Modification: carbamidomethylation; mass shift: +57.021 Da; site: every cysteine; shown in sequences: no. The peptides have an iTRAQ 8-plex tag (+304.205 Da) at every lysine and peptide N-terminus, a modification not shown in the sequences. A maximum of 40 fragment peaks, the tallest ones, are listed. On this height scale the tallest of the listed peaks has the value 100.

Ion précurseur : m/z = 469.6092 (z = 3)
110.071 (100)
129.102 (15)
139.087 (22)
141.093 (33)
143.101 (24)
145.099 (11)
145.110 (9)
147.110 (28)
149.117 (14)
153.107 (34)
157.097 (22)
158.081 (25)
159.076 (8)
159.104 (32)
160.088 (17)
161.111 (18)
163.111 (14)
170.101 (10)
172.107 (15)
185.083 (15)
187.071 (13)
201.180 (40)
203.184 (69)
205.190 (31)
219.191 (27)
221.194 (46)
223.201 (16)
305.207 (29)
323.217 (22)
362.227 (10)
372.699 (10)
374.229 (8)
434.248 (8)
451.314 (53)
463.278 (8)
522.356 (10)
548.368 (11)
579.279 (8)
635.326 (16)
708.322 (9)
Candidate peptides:
* GESGHLAK [0.50]
Neutral mass: 1405.806 Da
Assigned peaks:
110.07 → imm H
362.23 → b1
451.31 → y1
463.28 → a2
522.36 → y2
635.33 → b4

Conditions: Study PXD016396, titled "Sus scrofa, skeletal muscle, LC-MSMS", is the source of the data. Material from Sus scrofa domesticus was analysed. Sample conditions: run type: fraction series; strain: Duroc x Landrace x Large White crossbred; material: longissimus dorsi skeletal muscle; multiplexed diets: control (1.31% lysine), lysine deficiency (0.83% lysine), lysine rescue, pooled reference; fraction: 8. The digest was prepared with trypsin. Instrument: Orbitrap Fusion (fragmentation by HCD).